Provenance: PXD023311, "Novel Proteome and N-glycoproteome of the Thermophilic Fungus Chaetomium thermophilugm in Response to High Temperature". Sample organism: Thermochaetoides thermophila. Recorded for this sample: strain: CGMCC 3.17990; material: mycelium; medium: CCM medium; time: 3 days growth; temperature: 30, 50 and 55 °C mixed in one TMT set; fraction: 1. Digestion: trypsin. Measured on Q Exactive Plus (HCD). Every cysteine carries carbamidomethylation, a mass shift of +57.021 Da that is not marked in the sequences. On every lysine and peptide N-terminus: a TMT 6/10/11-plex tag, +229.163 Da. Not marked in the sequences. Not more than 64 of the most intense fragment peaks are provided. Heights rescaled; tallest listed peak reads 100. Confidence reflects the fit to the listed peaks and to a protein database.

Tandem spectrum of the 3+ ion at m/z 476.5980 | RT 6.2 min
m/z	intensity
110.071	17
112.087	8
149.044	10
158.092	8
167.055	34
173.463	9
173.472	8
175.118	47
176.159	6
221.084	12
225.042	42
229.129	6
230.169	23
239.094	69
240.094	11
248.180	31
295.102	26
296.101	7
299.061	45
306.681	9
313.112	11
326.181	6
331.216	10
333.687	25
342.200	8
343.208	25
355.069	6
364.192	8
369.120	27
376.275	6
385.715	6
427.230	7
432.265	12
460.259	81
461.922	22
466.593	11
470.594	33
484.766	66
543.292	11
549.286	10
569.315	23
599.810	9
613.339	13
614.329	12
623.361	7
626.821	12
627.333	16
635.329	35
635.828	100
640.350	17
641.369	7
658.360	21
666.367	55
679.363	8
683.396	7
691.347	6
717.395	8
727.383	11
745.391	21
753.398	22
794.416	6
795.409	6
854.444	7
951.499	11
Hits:
1. TEPTSPSRPAR - confident
Mods: only the fixed ones
Formula: C57[13C]4H103N18[15N]O20
Precursor error: -0.7 ppm
Explained intensity: 48%
Bonds covered: 6 of 10
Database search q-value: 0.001
Protein: N-acetyltransferase-like protein (CTHT_0064840, G0SG30)
Location: 65-75
Organism: Chaetomium thermophilum
Neutral mass: 1426.772 Da
Specificity: one end was not made by the enzyme
Fragment annotation: {"immonium R-NH3": 112.087, "y1-NH3": 158.092, "y1": 175.118, "y2-NH3": 229.129, "cleaved tag": 230.169, "y3-NH3": 326.181, "b1": 331.216, "y6-NH3^2": 333.687, "y6^2": 342.200, "y3": 343.208, "y7^2": 385.715, "y8-H2O^2": 427.230, "a2": 432.265, "b2": 460.259, "p-H2O^3": 470.594, "y9^2": 484.766, "b8^2": 543.292, "y10^2": 549.286, "y5-NH3": 569.315, "b10^2": 627.333, "b4-H2O": 640.350, "b4": 658.360, "y6-NH3": 666.367, "y6": 683.396, "a5": 717.395, "b5-H2O": 727.383, "b5": 745.391, "y7-NH3": 753.398, "y8-NH3": 854.444, "y9-NH3": 951.499}